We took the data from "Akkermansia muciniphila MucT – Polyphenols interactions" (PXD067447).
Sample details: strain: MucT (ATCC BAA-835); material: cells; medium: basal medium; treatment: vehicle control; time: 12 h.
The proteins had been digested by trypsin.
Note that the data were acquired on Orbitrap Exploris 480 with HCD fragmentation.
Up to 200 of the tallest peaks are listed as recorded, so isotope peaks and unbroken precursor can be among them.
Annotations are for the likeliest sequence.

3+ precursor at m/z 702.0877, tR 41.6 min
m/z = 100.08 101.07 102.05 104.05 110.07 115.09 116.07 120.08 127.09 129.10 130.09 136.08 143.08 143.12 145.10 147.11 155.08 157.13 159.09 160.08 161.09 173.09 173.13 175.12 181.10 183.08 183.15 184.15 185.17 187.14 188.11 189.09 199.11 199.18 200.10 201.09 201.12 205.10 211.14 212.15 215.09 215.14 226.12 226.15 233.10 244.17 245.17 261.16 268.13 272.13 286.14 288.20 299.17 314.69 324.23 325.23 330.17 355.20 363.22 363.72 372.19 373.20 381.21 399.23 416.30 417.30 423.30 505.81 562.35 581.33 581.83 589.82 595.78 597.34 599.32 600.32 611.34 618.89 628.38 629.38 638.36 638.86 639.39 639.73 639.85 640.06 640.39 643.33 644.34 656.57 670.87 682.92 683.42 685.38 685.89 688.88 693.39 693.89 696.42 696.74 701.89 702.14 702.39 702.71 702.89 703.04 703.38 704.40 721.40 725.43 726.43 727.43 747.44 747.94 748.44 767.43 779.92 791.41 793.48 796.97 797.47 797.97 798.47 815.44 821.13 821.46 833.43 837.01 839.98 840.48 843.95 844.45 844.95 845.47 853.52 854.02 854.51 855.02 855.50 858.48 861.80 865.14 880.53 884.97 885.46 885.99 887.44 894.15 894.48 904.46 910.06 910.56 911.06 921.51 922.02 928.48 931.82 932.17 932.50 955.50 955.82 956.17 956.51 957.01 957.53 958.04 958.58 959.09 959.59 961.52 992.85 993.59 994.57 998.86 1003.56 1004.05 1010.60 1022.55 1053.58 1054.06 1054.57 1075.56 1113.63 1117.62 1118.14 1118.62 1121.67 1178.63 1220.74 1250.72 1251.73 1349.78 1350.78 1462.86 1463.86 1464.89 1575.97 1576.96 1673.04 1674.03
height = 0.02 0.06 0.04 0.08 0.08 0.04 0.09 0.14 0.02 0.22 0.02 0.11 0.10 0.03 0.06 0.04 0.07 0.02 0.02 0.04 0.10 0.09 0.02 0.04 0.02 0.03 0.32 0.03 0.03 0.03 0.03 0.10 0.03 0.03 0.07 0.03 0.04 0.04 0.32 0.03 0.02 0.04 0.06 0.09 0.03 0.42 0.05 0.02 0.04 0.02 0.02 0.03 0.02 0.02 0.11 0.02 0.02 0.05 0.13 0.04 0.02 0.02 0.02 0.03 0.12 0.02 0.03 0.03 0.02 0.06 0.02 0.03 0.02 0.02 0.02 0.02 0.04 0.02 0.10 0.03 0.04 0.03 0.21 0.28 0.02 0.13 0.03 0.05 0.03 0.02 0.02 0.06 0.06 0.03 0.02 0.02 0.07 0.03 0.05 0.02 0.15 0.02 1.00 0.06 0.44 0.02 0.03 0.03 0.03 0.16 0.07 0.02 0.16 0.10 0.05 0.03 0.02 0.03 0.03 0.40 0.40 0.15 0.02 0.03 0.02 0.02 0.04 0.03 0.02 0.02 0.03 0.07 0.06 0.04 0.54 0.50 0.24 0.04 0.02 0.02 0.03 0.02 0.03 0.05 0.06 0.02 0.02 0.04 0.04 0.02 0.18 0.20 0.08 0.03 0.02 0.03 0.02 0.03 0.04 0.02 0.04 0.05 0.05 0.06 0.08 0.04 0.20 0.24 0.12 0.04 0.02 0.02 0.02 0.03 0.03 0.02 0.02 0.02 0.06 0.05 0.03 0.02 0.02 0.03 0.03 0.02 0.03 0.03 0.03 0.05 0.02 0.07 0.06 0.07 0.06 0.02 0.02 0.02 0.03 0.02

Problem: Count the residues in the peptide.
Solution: The peptide has 19 residues.

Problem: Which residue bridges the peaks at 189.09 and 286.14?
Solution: The gap comes to 97.05. The residue that fits is proline (P), residue mass 97.05.

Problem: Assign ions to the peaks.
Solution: 101.07 is imm Q; 102.05 is imm E; 129.10 is y1-H2O; 130.09 is y1-NH3; 147.11 is y1; 161.09 is a2; 189.09 is b2; 226.15 is y2-H2O; 244.17 is y2; 245.17 is y2 M+1; 268.13 is b3-H2O; 286.14 is b3; 324.23 is int(PLI); 325.23 is int(PLI) M+1; 355.20 is y3-H2O; 381.21 is b4-H2O; 399.23 is b4; 423.30 is int(PLIV); 505.81 is y9++; 562.35 is y10++; 611.34 is int(PTGLLE); 618.89 is y11++; 639.39 is y17+++; 639.73 is y17+++ M+1; 640.06 is y17+++ M+2; 640.39 is y17+++ M+3; 682.92 is y12++; 683.42 is y12++ M+1; 747.44 is y13++; 747.94 is y13++ M+1; 748.44 is y13++ M+2; 796.97 is y14++; 797.47 is y14++ M+1; 797.97 is y14++ M+2; 798.47 is y14++ M+3; 853.52 is y15++; 854.02 is y15++ M+1; 854.51 is y15++ M+2; 855.02 is y15++ M+3; 910.06 is y16++; 910.56 is y16++ M+1; 911.06 is y16++ M+2; 958.58 is y17++; 959.09 is y17++ M+1; 959.59 is y17++ M+2; 993.59 is y9-NH3; 1010.60 is y9

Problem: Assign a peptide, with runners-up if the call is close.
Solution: STPLIVEQIIRPTGLLEPK [secure]